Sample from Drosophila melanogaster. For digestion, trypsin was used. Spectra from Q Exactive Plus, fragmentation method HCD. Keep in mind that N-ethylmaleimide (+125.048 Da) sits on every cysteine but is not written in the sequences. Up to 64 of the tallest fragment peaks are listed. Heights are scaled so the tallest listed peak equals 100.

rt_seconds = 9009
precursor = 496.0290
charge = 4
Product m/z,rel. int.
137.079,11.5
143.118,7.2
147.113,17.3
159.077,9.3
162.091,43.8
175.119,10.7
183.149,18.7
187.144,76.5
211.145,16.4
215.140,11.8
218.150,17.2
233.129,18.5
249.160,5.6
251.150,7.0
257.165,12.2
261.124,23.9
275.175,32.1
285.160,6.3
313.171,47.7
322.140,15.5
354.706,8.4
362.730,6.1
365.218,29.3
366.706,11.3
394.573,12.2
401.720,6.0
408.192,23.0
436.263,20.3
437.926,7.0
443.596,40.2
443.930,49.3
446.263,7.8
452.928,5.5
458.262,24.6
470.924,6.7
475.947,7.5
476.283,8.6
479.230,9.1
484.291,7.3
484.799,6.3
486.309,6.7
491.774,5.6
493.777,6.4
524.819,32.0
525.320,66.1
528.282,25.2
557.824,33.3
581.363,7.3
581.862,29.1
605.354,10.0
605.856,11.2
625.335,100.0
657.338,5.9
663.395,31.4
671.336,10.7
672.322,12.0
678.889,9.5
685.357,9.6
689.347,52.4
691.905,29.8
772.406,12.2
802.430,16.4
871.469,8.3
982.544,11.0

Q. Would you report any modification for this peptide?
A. No, none to report.

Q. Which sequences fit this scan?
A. TLKDLHYKPLFPYFAK (firm)

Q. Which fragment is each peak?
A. 147.113 y1, 218.150 y2, 365.218 y3, 528.282 y4, 625.335 y5, 313.171 y5(2+), 772.406 y6, 982.544 y8, 491.774 y8(2+), 470.924 y11(3+), 215.140 b2, 458.262 b4, 354.706 b6(2+), 871.469 b7, 605.354 b10(2+), 678.889 b11(2+), 452.928 b11(3+), 187.144 a2, 408.192 int. FPY, 479.230 int. PYFA, 486.309 int. KPLF, 605.856 b10(2+) M+1

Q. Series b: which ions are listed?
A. b2, b4, b6, b7, b10 and b11.

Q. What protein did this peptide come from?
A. Isoleucine--tRNA ligase, cytoplasmic (IleRS, Q8MSW0), residues 291 to 306.

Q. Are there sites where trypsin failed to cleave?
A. 1; cleavage was missed after K3.

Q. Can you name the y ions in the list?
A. y1, y2, y3, y4, y5, y6, y8 and y11.